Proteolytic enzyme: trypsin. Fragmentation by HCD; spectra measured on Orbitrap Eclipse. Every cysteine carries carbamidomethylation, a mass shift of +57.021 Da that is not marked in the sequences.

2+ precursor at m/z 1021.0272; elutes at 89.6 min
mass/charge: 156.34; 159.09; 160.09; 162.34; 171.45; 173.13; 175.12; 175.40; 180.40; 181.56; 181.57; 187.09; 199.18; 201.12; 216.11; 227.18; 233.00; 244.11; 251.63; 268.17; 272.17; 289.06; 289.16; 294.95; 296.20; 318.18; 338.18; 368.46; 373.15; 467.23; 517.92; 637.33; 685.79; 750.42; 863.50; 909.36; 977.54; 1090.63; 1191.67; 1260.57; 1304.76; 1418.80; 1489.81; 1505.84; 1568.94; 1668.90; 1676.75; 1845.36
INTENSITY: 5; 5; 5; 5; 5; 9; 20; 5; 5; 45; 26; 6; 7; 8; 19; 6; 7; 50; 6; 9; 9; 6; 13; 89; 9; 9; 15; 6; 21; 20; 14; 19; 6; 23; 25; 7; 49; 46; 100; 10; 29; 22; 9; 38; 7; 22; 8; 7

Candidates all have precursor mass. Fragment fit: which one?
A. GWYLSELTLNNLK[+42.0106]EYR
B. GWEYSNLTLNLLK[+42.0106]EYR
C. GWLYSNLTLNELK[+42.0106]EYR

Candidate B. How many b and y ions does each candidate match? 6 for A, 15 for B and 6 for C.

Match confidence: 99%
Fragment matches:
mz,ion
159.09,imm. W
175.12,y1
199.18,int. LL-CO
216.11,a2
227.18,int. LL
244.11,b2
338.18,y2
373.15,b3
467.23,y3
637.33,y4
750.42,y5
863.50,y6
977.54,y7
1090.63,y8
1191.67,y9
1304.76,y10
1418.80,y11
1505.84,y12
1668.90,y13